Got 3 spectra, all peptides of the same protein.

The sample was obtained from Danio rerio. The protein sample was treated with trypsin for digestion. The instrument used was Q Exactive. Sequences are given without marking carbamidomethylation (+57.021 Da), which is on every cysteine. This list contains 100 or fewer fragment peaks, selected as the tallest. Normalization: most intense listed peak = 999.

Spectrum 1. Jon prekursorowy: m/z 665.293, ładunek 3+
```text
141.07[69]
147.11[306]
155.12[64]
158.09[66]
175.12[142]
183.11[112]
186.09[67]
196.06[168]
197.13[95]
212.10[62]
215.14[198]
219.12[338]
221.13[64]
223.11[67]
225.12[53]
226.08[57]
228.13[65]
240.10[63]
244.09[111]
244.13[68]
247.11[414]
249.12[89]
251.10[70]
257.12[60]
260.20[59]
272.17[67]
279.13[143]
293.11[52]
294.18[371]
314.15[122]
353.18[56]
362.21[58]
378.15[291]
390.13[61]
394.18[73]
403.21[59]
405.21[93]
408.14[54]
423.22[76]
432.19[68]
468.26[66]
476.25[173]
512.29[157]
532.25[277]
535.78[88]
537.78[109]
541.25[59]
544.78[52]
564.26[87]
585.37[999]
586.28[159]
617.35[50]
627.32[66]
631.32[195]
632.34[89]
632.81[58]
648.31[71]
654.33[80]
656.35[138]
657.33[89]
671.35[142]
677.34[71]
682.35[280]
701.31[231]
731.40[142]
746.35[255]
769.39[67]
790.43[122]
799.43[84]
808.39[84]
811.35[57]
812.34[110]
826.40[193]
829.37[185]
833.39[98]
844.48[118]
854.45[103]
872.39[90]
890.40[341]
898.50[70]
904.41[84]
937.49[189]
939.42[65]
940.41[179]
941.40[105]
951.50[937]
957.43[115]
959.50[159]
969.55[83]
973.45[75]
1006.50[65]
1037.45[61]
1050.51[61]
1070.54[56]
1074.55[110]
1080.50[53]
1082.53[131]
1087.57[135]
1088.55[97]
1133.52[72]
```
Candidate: RM(+15.99)VEVDSGM(+15.99)QQDYEFK
Probability: 99%
Not ruled out: none
Ions assigned:
y1 147.11
y2 294.18
internal DYE-18 390.13
b3 403.21
y3-18 405.21
internal DYE 408.14
y3 423.22
b4-64 468.26
b4 532.25
y4 586.28
b5 631.32
b6-64 682.35
y5 701.31
b6 746.35
b7-64 769.39
y6-18 811.35
y6-17 812.34
b8-64 826.40
y6 829.37
b7 833.39
b8-18 872.39
b8 890.40
y7-18 939.42
y7-17 940.41
y7 957.43
Probable co-eluting peptide: M(+15.99)VMPGGIDVHTR, 2+, precursor 664.83. Ions: y1 175.12, b2 247.11, b3 378.15, y4 512.29, y5 627.32, y8 854.45, y9 951.50

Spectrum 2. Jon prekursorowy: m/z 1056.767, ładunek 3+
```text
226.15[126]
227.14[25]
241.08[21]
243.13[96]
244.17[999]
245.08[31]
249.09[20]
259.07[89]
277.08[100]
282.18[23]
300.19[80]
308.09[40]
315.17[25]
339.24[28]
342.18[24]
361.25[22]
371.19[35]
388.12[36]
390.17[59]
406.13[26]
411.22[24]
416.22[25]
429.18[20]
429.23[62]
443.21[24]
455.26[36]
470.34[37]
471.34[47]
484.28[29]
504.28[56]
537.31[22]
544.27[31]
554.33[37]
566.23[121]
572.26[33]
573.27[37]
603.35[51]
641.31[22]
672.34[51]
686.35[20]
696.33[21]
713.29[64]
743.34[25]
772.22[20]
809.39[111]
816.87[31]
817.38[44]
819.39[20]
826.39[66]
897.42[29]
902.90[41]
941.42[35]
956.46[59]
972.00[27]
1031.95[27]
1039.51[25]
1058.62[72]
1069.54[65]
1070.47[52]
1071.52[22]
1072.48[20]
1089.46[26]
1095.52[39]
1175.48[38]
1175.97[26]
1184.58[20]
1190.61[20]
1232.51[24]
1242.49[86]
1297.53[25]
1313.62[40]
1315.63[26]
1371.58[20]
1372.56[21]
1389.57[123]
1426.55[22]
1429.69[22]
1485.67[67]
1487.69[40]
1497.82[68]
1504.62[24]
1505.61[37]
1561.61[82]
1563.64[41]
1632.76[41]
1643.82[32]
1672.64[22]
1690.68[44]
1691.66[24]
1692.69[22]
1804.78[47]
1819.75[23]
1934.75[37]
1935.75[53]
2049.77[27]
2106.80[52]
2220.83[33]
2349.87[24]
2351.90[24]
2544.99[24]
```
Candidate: SVIEM(+15.99)ENGDDEEGDFGDEDLFHQQGDPK
Probability: 99%
Not ruled out: none
Ions assigned:
y2-18 226.15
y2-17 227.14
y2 244.17
b3-18 282.18
b3 300.19
internal EM(+15.99)E-18 388.12
internal IEM(+15.99) 390.17
internal EM(+15.99)E 406.13
b4-18 411.22
y4 416.22
b4 429.23
y5 544.27
b6-64 641.31
y6 672.34
y13^2 743.34
y7 809.39
y14^2 816.87
y14^2 13C 817.38
y16^2 902.90
y8 956.46
y18^2 1031.95
y9 1069.54
y19^2 1089.46
y21^2 1175.48
y10 1184.58
y22^2 1232.51
y11 1313.62
y25-17^2 1426.55
y13 1485.67
y14 1632.76
y16 1804.78

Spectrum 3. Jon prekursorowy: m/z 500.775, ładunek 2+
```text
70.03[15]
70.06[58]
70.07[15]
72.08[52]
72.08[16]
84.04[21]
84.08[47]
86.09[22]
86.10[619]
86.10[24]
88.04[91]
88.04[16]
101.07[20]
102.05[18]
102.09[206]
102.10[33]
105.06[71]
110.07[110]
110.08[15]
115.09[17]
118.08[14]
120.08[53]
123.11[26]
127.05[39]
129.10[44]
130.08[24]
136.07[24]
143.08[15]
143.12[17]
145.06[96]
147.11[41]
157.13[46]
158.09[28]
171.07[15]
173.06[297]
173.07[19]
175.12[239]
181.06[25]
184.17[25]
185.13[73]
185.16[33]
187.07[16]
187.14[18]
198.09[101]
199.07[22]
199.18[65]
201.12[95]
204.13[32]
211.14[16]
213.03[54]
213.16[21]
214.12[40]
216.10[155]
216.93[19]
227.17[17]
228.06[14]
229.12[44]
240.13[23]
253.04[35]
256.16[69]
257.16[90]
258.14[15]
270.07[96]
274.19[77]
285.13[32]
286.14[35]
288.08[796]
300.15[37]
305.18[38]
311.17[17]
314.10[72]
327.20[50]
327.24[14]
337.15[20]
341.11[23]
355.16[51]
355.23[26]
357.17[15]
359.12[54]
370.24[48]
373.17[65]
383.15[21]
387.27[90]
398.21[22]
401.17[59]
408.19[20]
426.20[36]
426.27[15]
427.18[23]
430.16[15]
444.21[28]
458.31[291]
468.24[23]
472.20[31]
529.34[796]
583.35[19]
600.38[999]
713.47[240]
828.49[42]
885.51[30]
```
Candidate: DGDLAAALVR
Probability: 99%
Not ruled out: none
Ions assigned:
immonium V 72.08
immonium L/I 86.10
a1 88.04
internal AA-28 115.09
internal AA 143.08
a2 145.06
y1-17 158.09
b2 173.06
y1 175.12
internal LA 185.13
internal DL-28 201.12
internal AAA 214.12
internal DL 229.12
internal LAA 256.16
y2-17 257.16
b3-18 270.07
y2 274.19
internal GDL 286.14
b3 288.08
internal DLA 300.15
internal LAAA 327.20
internal GDLA 357.17
y3-17 370.24
a4 373.17
b4-18 383.15
y3 387.27
b4 401.17
a5 444.21
y4 458.31
b5 472.20
y5 529.34
y6-17 583.35
y6 600.38
y7 713.47
y8 828.49
y9 885.51

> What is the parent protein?
Lamin-B2 (lmnb2, B3DFN3).

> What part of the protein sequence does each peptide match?
DGDLAAALVR (119-128), RMVEVDSGMQQDYEFK (220-235), SVIEMENGDDEEGDFGDEDLFHQQGDPK (546-573).

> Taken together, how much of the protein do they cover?
They cover 9% of the protein, 54 of its 583 residues.